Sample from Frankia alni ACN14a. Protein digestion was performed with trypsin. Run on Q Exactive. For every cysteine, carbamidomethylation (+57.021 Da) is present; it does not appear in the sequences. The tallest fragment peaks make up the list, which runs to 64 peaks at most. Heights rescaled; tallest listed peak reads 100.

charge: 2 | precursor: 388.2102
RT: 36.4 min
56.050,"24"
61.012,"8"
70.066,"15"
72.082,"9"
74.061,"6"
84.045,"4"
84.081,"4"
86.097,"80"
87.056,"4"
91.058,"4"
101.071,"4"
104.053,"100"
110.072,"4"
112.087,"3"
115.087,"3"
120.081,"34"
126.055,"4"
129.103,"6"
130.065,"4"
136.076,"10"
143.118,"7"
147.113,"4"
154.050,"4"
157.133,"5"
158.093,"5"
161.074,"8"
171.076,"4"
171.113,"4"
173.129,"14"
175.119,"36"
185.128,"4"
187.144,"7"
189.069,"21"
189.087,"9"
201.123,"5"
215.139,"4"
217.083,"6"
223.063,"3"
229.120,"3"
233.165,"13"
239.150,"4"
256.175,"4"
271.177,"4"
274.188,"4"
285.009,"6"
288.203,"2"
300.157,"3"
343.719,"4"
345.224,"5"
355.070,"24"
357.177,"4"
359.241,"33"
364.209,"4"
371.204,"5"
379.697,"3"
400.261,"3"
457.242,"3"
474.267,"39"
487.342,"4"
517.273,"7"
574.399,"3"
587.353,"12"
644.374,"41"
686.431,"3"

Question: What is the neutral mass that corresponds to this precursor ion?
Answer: Evaluating 2 × (m/z − 1.00728) gives 774.406 Da.

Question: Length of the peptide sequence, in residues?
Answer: Number of residues: 7.

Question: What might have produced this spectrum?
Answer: MGIDALR - secure

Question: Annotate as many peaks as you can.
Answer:
- y1, 175.119
- y2, 288.203
- y3, 359.241
- y4, 474.267
- y5, 587.353
- y6, 644.374
- b2, 189.069
- y1-NH3, 158.093
- y2-NH3, 271.177
- y4-NH3, 457.242
- a2, 161.074
- prec-NH3++, 379.697
- internal GI-CO, 143.118
- internal AL-CO, 157.133
- internal GI, 171.113
- internal AL, 185.128
- internal ID-CO, 201.123
- internal ID, 229.120
- internal IDA, 300.157
- internal GIDA, 357.177
- Imm-L/I, 86.097
- Imm-M, 104.053
- Imm-R-NH3, 112.087

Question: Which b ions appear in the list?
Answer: b2.

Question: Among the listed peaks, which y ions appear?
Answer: y1, y2, y3, y4, y5 and y6.